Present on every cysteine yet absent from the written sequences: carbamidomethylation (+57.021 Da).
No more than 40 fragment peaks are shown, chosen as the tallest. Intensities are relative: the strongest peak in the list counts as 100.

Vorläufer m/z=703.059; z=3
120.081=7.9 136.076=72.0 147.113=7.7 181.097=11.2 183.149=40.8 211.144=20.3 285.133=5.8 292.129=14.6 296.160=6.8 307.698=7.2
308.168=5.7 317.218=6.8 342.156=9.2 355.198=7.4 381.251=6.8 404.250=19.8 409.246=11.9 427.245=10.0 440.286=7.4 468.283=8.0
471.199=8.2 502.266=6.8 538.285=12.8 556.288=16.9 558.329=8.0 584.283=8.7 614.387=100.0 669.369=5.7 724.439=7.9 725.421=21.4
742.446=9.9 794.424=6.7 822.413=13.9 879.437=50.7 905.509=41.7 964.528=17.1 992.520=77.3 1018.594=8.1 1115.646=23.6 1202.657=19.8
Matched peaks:
147.113  y1
317.218  y3
404.250  y4
614.387  y6
307.698  y6(2+)
742.446  y7
905.509  y8
1018.594  y9
1115.646  y10
558.329  y10(2+)
296.160  b3
409.246  b4
538.285  b5
822.413  b7
879.437  b8
992.520  b9
1202.657  b11
724.439  y7-18
725.421  y7-17
381.251  a4
794.424  a7
964.528  a9
183.149  IP-28 internal
211.144  IP internal
285.133  FH internal
292.129  YQ internal
342.156  FHG internal
355.198  PLSG internal
468.283  PLSGL internal
471.199  EFHG internal
502.266  PIYQ internal
120.081  F immonium
136.076  Y immonium
Proposed sequence: (-17.03)-QALLEFHGIPIYQPLSGLK
Estimated probability: 99%
Intensity explained: 91%
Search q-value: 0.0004
Stretches of unproven order: Q1-L3, F6-H7, P14-L15, G17-L18

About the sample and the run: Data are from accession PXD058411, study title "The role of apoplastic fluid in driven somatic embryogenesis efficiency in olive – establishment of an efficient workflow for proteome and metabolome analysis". The sample analysed here came from Olea europaea subsp. europaea. Experimental condition: strain: cultivar Galega vulgar, embryogenic line; material: conditioned culture medium (secretome). Enzyme used for proteolysis: trypsin. Spectrometer: Orbitrap Exploris 240.